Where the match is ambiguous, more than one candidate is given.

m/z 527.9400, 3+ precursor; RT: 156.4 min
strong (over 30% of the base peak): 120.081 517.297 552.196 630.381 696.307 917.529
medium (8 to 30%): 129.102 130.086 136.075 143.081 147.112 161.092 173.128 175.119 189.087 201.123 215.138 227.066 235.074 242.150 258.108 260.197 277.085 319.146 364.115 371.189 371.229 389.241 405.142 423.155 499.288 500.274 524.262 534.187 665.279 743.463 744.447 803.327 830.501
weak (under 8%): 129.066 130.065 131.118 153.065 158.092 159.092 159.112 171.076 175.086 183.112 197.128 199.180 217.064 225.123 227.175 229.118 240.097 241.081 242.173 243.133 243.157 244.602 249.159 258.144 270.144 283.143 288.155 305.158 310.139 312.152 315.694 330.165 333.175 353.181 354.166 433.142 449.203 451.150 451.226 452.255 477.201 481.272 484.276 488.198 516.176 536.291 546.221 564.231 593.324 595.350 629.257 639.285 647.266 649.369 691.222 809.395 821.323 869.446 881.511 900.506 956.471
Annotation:
| m/z | ion |
|---|---|
| 129.102 | y(1)-H2O |
| 130.086 | y(1)-NH3 |
| 147.112 | y(1) |
| 161.092 | a(2) |
| 171.076 | b(2)-H2O |
| 173.128 | int. IS-CO |
| 183.112 | int. IS-H2O |
| 189.087 | b(2) |
| 199.180 | int. IL-CO |
| 201.123 | int. IS |
| 215.138 | int. EI-CO |
| 217.064 | int. SM[Oxidation]-H2O |
| 225.123 | int. EI-H2O |
| 227.175 | int. IL |
| 235.074 | int. SM[Oxidation] |
| 242.150 | int. LQ |
| 243.133 | int. EI |
| 258.108 | b(3)-H2O |
| 260.197 | y(2) |
| 270.144 | int. ISS-H2O |
| 277.085 | int. M[Oxidation]E |
| 288.155 | int. ISS |
| 315.694 | y(5)++ |
| 330.165 | int. EIS |
| 364.115 | int. SM[Oxidation]E |
| 371.229 | y(3)-H2O |
| 389.241 | y(3) |
| 405.142 | b(4)-H2O |
| 423.155 | b(4) |
| 451.150 | int. SSM[Oxidation]E |
| 477.201 | int. SM[Oxidation]EI |
| 484.276 | int. ILQE |
| 488.198 | b(5)-CH4SO |
| 499.288 | y(4)-H2O |
| 500.274 | y(4)-NH3 |
| 517.297 | y(4) |
| 534.187 | b(5)-H2O |
| 552.196 | b(5) |
| 630.381 | y(5) |
| 647.266 | b(6)-H2O |
| 665.279 | b(6) |
| 743.463 | y(6) |
| 830.501 | y(7) |
| 900.506 | y(8)-NH3 |
| 917.529 | y(8) |
Ranked matches: {"TSSM[Oxidation]EISSILQELK": "90%"}
Modified residues: oxidation on M4
Calculated mass: 1580.7967 Da
Matched intensity: 59%

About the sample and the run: Derived from Homo sapiens. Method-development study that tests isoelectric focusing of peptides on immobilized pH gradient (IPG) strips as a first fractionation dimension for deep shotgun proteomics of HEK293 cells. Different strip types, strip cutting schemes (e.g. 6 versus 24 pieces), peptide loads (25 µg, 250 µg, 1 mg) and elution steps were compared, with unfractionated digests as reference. The sample: run type: fraction series; strain: HEK293; material: cells; dose: 250 µg peptide; fraction: 03. Digestion was done with trypsin. Fragmentation was carried out by HCD.